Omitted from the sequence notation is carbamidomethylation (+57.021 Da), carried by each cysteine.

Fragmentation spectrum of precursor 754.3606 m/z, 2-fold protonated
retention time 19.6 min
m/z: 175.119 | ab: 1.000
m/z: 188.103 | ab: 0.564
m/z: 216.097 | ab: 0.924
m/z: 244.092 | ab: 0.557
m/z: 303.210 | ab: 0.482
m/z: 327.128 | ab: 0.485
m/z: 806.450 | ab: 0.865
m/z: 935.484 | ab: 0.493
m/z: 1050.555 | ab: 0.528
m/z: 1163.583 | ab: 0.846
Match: NTENNEFENIKR (99%)
Modifications: none
Molecular formula: C62H98N20O24
Monoisotopic mass: 1506.7063 Da
Mass error: +0.2 ppm
Share of listed intensity explained: 92%
Cleavages seen: 6 of 11
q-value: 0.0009
Residues whose order the peaks leave open: N1-T2, F7-I10
Peak annotations:
175.119	y1+ +R
303.210	y2+ +K
806.450	y6+
935.484	y7+ +E
1163.583	y9+ +NN
216.097	b2+ +NT
327.128	b3-H2O+
188.103	a2+
244.092	int EN

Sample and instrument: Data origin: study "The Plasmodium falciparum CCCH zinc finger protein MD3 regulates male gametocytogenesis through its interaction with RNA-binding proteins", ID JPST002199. Sample conditions: organism: Plasmodium falciparum. The digestion used trypsin. These are HCD spectra.